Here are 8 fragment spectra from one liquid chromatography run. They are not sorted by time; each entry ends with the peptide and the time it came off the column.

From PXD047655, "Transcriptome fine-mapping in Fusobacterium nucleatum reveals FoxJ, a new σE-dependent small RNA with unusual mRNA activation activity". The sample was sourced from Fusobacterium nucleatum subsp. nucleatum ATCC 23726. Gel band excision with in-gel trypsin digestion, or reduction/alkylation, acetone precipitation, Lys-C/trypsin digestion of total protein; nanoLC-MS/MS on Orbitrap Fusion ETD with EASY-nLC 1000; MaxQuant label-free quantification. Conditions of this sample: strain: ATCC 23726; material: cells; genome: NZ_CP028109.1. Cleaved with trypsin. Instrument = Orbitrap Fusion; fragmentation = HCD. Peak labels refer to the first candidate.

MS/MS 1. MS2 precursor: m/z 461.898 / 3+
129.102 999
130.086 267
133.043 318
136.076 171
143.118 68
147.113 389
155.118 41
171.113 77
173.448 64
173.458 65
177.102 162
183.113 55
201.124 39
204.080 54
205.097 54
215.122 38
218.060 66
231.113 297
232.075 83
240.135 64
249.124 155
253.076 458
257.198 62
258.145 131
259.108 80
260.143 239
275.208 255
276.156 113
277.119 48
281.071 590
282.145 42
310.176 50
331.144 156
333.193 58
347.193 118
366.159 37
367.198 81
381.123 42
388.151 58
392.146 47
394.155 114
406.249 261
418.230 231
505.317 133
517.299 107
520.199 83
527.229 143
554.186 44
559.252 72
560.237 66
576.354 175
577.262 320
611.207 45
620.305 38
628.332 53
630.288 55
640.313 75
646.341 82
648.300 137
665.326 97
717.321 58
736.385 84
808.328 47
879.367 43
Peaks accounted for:
129.102 → y1-H2O
130.086 → y1-NH3
133.043 → imm C(cam)
147.113 → y1
257.198 → y2-H2O
275.208 → y2
331.144 → int. C(+57.02)AV
333.193 → b3
392.146 → int. FED
406.249 → y3
505.317 → y4
559.252 → b5-H2O
560.237 → b5-NH3
576.354 → y5
577.262 → b5
620.305 → a6
630.288 → b6-H2O
648.300 → b6
736.385 → y6
808.328 → b7
879.367 → b8
Candidates, best first:
1) KGFEDAC(+57.02)AVMKK, probability 99%
Probably co-isolated: EFEVAAEK [z=2] - y2 276.156, b2 277.119, y3 347.193, y4 418.230, y5 517.299, y6 646.341
Eluted at 45.1 min

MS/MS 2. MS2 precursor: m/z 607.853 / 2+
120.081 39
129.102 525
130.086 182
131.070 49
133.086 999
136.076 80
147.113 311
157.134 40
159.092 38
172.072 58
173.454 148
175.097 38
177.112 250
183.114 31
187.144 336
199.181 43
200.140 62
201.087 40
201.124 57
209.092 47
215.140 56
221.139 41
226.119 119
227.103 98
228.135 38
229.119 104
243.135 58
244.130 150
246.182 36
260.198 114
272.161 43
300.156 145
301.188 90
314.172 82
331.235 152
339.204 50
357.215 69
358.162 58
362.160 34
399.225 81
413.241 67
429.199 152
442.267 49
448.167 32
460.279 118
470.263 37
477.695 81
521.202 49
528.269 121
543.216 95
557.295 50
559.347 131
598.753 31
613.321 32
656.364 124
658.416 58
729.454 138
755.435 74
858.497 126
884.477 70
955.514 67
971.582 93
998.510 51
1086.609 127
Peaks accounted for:
129.102 → y1-H2O
130.086 → y1-NH3
147.113 → y1
226.119 → b2-H2O
227.103 → b2-NH3
244.130 → b2
260.198 → y2
300.156 → int. EAV
314.172 → int. IEA
331.235 → y3
339.204 → b3-H2O
357.215 → b3
358.162 → int. DIE
399.225 → int. EAVV
413.241 → int. IEAV
429.199 → int. DIEA
442.267 → y4-H2O
460.279 → y4
557.295 → b5
559.347 → y5
656.364 → b6
658.416 → y6
729.454 → y7
755.435 → b7
858.497 → y8
884.477 → b8
955.514 → b9
971.582 → y9
1086.609 → y10
Candidates, best first:
1) KDIEAVVEALK, probability 99%
Eluted at 80.1 min

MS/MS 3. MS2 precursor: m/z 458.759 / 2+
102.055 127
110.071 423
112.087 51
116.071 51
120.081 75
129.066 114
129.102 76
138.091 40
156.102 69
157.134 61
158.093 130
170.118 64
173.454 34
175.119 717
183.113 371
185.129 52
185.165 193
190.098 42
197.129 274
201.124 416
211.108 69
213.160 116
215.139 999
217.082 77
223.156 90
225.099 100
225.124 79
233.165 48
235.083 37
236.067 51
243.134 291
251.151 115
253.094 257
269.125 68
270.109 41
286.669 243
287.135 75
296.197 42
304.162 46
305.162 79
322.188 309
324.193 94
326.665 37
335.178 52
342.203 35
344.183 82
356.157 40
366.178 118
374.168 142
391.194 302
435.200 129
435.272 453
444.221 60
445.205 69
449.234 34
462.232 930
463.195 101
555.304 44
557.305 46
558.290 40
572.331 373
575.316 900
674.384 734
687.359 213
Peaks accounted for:
102.055 → a1
112.087 → imm R-NH3
157.134 → int. LA-CO
158.093 → y1-NH3
175.119 → y1
185.129 → int. LA
185.165 → int. IV-CO
213.160 → int. IV
215.139 → a2
217.082 → int. SE
225.124 → b2-H2O
243.134 → b2
287.135 → y2-NH3
304.162 → y2
324.193 → b3-H2O
342.203 → b3
374.168 → y3-NH3
391.194 → y3
444.221 → y4-H2O
445.205 → y4-NH3
462.232 → y4
557.305 → y5-H2O
558.290 → y5-NH3
575.316 → y5
674.384 → y6
Candidates, best first:
1) EIVLASER, probability 99%
Eluted at 47.7 min

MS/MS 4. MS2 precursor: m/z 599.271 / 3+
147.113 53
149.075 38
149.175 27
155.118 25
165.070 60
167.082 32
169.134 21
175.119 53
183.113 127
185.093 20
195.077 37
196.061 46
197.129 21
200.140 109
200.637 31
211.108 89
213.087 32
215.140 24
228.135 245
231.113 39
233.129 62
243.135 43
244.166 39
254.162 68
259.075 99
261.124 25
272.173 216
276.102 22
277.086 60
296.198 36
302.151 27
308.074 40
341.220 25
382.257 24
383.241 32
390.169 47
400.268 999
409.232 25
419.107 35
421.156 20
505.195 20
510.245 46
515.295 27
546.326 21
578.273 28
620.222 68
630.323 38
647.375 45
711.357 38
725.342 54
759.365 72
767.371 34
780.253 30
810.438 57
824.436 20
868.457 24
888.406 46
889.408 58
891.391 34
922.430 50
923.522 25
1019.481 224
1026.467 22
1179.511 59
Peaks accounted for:
147.113 → y1
185.093 → int. DP-CO
200.140 → a2
200.637 → y3(2+)
211.108 → b2-NH3
213.087 → int. DP
215.140 → int. IE-CO
228.135 → b2
233.129 → int. PY-CO
243.135 → int. IE
254.162 → int. PR
259.075 → int. EM(+15.99)-H2O
261.124 → int. PY
277.086 → int. EM(+15.99)
308.074 → int. M(+15.99)C(+57.02)
341.220 → b3
382.257 → y3-H2O
383.241 → y3-NH3
390.169 → int. IEM(+15.99)
400.268 → y3
421.156 → int. C(+57.02)PY
505.195 → int. PYED
510.245 → y8(2+)
515.295 → y4
620.222 → int. PYEDD
630.323 → y5
759.365 → y6
922.430 → y7
1019.481 → y8
1179.511 → y9
Candidates, best first:
1) LNIEM(+15.99)C(+57.02)PYEDDPRK, probability 99%
Eluted at 56.4 min

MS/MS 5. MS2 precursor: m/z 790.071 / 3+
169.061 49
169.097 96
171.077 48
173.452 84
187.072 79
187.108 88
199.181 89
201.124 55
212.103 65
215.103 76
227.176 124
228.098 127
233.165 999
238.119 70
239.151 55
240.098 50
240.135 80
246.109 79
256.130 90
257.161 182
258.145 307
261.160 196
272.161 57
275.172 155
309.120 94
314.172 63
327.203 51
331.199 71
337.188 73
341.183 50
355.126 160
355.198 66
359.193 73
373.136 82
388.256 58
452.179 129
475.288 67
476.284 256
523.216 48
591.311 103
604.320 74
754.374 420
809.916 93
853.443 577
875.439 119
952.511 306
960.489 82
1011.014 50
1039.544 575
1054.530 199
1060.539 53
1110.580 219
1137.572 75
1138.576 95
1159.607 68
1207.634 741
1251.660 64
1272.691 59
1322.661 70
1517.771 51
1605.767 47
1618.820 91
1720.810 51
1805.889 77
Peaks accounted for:
228.098 → int. STG-H2O
233.165 → a2
246.109 → int. STG
257.161 → y2-H2O
258.145 → y2-NH3
261.160 → b2
272.161 → int. TGL
275.172 → y2
359.193 → int. ISTG
388.256 → y3
475.288 → y4
809.916 → y14(2+)
875.439 → y15(2+)
960.489 → y17(2+)
1011.014 → y18(2+)
1054.530 → y19(2+)
1060.539 → y9
1159.607 → y10
1272.691 → y11
1517.771 → y13
1618.820 → y14
Candidates, best first:
1) FISTGLMTNMIVRDENASIQK, probability 99%
Probably co-isolated: EGADPASVVYDTLSR [z=2] - b2 187.072, b4 373.136, y4 476.284, y5 591.311, y6 754.374, y7 853.443, y8 952.511, y9 1039.544, y10 1110.580, y11 1207.634, y12 1322.661
Eluted at 97.5 min

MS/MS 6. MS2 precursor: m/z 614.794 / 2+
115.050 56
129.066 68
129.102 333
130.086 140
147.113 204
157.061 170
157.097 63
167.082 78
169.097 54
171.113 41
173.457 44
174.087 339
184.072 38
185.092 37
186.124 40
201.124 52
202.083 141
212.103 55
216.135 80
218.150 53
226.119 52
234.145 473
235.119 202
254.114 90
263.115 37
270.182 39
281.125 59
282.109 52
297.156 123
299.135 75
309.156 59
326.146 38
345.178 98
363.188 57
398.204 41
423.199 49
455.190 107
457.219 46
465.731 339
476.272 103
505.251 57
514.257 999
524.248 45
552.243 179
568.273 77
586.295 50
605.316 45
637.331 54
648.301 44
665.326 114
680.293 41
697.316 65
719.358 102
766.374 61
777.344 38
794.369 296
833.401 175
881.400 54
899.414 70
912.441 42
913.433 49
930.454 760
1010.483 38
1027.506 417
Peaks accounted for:
129.102 → y1-H2O
130.086 → y1-NH3
147.113 → y1
157.097 → int. SP-CO
167.082 → int. SP-H2O
174.087 → a2
184.072 → b2-H2O
185.092 → int. SP
202.083 → b2
212.103 → int. PN
216.135 → y2-H2O
234.145 → y2
281.125 → b3-H2O
282.109 → b3-NH3
299.135 → b3
309.156 → int. PPN
326.146 → int. PNN
345.178 → y3-H2O
363.188 → y3
423.199 → int. PPNN
455.190 → int. PNNE
457.219 → y8-NH3(2+)
465.731 → y8(2+)
476.272 → y4
505.251 → y9-H2O(2+)
514.257 → y9(2+)
552.243 → int. PPNNE
568.273 → int. PNNEL
605.316 → y5
665.326 → int. PPNNEL
697.316 → int. PNNELE
719.358 → y6
833.401 → y7
912.441 → y8-H2O
913.433 → y8-NH3
930.454 → y8
1010.483 → y9-NH3
1027.506 → y9
Candidates, best first:
1) NSPPNNELESK, probability 99%
Eluted at 32.6 min

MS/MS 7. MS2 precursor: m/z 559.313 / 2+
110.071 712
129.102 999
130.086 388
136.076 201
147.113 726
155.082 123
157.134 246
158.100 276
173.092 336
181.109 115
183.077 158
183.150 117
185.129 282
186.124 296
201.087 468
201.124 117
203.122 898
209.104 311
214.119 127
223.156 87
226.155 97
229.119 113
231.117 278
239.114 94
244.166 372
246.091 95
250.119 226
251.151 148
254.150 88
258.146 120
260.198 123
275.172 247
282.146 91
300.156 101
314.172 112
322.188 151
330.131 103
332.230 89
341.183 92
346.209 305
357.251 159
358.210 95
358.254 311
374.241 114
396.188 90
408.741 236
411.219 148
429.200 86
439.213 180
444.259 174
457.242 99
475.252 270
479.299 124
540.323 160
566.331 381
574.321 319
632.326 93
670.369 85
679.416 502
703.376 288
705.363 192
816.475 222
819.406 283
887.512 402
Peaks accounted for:
110.071 → imm H
129.102 → y1-H2O
130.086 → y1-NH3
147.113 → y1
203.122 → a2
231.117 → b2
322.188 → int. AHL
332.230 → y3
408.741 → y7(2+)
411.219 → a4
439.213 → b4
444.259 → y8(2+)
479.299 → y4
566.331 → y5
679.416 → y6
816.475 → y7
887.512 → y8
Candidates, best first:
1) MVAHLSFGKK, probability 99%
Probably co-isolated: EAVNMVEAGAK [z=2] - b2 201.087, y3 275.172, b3 300.156, y4 346.209, y5 475.252, y6 574.321, y7 705.363, y8 819.406
Eluted at 45.5 min

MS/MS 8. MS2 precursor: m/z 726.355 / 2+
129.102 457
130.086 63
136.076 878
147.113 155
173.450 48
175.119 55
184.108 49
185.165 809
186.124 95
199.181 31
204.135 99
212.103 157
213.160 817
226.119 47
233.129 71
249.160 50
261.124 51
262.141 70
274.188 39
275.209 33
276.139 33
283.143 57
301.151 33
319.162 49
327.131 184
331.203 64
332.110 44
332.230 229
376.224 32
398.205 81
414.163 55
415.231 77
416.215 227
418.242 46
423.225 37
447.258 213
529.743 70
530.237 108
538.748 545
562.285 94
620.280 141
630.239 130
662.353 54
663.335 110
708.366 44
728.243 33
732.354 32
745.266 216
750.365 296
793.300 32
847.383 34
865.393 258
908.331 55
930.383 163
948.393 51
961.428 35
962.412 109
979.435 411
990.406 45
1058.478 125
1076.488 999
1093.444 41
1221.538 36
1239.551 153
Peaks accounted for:
129.102 → y1-H2O
130.086 → y1-NH3
136.076 → imm Y
147.113 → y1
184.108 → int. PN-CO
185.165 → a2
186.124 → int. GK
212.103 → int. PN
213.160 → b2
233.129 → int. YP-CO
261.124 → int. YP
275.209 → y2
301.151 → int. DGK
327.131 → int. PND
332.110 → int. TDD
332.230 → y3
376.224 → b3
414.163 → int. PNDS
447.258 → y4
529.743 → y10-H2O(2+)
530.237 → y10-NH3(2+)
538.748 → y10(2+)
562.285 → y5
620.280 → y11(2+)
630.239 → int. PNDSTD
663.335 → y6
732.354 → y7-H2O
750.365 → y7
847.383 → y8-H2O
865.393 → y8
961.428 → y9-H2O
962.412 → y9-NH3
979.435 → y9
1058.478 → y10-H2O
1076.488 → y10
1221.538 → y11-H2O
1239.551 → y11
Candidates, best first:
1) VLYPNDSTDDGKK, probability 99%
Eluted at 36.1 min